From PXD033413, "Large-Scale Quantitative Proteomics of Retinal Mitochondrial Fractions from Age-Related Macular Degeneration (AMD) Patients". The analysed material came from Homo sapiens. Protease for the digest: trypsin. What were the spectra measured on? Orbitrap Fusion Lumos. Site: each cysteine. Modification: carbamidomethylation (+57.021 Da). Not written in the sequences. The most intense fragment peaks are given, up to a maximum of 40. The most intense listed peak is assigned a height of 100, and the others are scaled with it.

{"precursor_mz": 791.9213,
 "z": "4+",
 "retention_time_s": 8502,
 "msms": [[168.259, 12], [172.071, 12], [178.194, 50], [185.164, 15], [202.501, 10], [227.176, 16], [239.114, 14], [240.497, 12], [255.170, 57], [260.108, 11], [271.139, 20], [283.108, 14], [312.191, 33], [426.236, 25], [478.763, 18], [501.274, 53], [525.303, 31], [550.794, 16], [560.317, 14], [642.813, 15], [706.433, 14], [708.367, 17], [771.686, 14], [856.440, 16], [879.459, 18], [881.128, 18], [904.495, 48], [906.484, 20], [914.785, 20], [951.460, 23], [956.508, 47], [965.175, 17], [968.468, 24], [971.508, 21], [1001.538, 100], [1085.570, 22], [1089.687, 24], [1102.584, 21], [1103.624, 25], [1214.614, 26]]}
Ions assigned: 172.071 -> internal GN, 227.176 -> a2, 255.170 -> b2, 260.108 -> internal VC, 271.139 -> internal GNV, 312.191 -> b3, 426.236 -> b4, 501.274 -> y9^2+, 525.303 -> b5, 708.367 -> y6, 904.495 -> y8, 1001.538 -> y9, 1085.570 -> y10-NH3, 1102.584 -> y10, 1214.614 -> y21^2+
ID: (+27.99)-LLGNVLVCVLAHHFGKEFTPPVQAAYQK, 35%
Neutral mass: 3163.656 Da